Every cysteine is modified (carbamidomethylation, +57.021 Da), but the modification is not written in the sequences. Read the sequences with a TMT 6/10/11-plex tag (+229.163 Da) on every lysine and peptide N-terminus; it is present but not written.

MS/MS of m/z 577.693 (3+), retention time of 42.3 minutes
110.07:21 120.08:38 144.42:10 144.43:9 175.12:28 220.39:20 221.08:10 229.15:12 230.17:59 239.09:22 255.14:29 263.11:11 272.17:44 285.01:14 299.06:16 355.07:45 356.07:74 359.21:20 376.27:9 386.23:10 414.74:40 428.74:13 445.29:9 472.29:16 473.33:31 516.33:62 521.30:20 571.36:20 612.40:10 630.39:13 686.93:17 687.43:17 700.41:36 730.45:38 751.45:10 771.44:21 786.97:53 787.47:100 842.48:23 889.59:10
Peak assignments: 175.12 (y1), 272.17 (y2), 889.59 (y5), 445.29 (y5^2), 516.33 (y7^2), 630.39 (y9^2), 686.93 (y10^2), 359.21 (b1), 472.29 (b2), 571.36 (b3), 700.41 (b4), 771.44 (b5), 842.48 (b6), 730.45 (b9^2), 255.14 (y2-NH3), 612.40 (y3-NH3), 120.08 (immonium F), 230.17 (tag ion), 687.43 (y10^2 isotope)
First choice: ELVEAAFLKPR (99%)
Mods: only the fixed ones
Calculated monoisotopic mass: 1730.0496 Da
Share of listed intensity explained: 48%
Bonds covered: 8 of 10
Neutral mass: 1730.057 Da

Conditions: Material from Oceanidesulfovibrio marinus was analysed. Recorded for this sample: run type: fraction series; strain: CS1; material: cells. The digestion used trypsin. Fragmentation was carried out by HCD, with Q Exactive Plus as the instrument.